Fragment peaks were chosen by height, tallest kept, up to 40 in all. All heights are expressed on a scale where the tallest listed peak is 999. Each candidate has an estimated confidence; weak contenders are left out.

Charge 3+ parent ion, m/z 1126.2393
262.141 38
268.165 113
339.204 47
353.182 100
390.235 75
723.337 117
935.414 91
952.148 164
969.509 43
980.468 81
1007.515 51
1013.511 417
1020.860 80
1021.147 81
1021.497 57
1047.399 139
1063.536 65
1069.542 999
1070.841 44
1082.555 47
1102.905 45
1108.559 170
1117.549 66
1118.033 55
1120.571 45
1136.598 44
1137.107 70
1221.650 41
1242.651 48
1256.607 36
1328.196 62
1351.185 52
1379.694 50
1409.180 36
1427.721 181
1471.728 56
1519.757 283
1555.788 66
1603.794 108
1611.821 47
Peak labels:
- 262.141: y2
- 268.165: b3
- 339.204: b4
- 353.182: internal PAPS
- 390.235: y3
- 723.337: y6
- 935.414: y8
- 969.509: y19^2+
- 1007.515: b21-NH3^2+
- 1069.542: y32^3+
- 1082.555: y21^2+
- 1108.559: b12-H2O
- 1117.549: y22-NH3^2+
- 1120.571: p-NH3^3+
- 1221.650: b26^2+
- 1427.721: y28^2+
- 1519.757: y30^2+
- 1603.794: y32^2+
- 1611.821: y16
Sequence: AVPAPSPGPTHNSPELGRPPAAGVLAPDMSDKDK, probability 90%
Modifications: none; Monoisotopic mass: 3375.6881 Da; Precursor error: +2.3 ppm; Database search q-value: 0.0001

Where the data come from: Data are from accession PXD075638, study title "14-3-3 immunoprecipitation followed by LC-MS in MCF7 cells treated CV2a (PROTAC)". Species sampled: Homo sapiens. Sample details: strain: MCF7; material: cells; extract: pan-14-3-3 immunoprecipitation. Peptides were produced with trypsin as the protease. Fragmentation: HCD; instrument: Orbitrap Exploris 480.